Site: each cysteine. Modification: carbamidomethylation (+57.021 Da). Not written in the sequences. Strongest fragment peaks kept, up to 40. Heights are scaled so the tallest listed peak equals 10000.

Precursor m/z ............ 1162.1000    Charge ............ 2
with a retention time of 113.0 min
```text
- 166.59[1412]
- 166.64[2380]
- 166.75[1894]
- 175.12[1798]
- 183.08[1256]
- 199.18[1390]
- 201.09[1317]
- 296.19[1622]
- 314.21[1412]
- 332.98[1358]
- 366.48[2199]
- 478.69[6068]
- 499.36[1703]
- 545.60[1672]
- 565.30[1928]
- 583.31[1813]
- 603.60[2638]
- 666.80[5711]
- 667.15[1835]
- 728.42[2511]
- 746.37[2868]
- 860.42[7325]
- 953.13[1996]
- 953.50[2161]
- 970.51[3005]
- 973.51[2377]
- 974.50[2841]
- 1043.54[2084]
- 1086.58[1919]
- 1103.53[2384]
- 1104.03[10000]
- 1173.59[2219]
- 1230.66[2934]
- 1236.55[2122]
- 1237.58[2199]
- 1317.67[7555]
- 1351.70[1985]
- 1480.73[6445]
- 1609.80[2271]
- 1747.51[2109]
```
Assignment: LISATDIQ[+0.9840]YSGSLLNSLNEQR (prob. 90%); or LISATDIQYSGSLLNSLNEQR selected as M+1 (prob. 10%)
Modified residues: deamidation on Q8; Chemical formula: C99H163N27O37; Precursor error: +6.5 ppm; Order not fixed by the main ion series: L1-S3, A4-I7, G11-S12, S16-Q20
Ions assigned under the best match: y1 (175.12); a2 (199.18); b3-H2O (296.19); b3 (314.21); b6-H2O (583.31); y6 (746.37); y7 (860.42); y8 (973.51); y8 iso1 (974.50); y9 (1086.58); y11 (1230.66); b12 (1237.58); y12 (1317.67); y13 (1480.73); y14 (1609.80)

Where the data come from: organism=Homo sapiens. The proteins underwent trypsin digestion. The data were collected using HCD fragmentation.